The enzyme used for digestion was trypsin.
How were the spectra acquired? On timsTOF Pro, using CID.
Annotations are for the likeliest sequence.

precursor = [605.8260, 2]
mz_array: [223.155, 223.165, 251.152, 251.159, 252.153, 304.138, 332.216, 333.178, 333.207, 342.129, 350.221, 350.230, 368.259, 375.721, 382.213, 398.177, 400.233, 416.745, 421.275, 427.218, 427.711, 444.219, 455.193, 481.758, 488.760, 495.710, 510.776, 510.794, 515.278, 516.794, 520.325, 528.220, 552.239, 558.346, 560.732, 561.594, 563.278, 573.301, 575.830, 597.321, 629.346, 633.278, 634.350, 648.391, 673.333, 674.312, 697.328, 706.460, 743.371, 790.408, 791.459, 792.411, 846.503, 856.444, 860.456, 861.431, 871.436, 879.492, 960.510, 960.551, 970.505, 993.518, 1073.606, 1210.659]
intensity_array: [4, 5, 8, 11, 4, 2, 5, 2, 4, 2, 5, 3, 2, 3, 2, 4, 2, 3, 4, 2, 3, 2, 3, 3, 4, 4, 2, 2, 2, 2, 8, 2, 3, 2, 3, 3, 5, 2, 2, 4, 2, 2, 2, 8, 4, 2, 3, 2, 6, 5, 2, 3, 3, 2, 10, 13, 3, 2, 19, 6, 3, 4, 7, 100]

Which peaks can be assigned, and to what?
{"y3": 333.178, "y5": 563.278, "y7": 790.408, "y8": 861.431, "y9": 960.510, "y10": 1073.606, "b2": 251.152, "b3": 350.221, "b5": 520.325, "b6": 648.391, "b9": 993.518, "y4-H2O": 444.219, "y6-H2O": 673.333, "y6-NH3": 674.312, "b3-H2O": 332.216, "b8-H2O": 860.456, "a2": 223.155, "p-NH3++": 597.321, "p": 1210.659}

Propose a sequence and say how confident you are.
HLVAVQTEDAK (very high, 99%)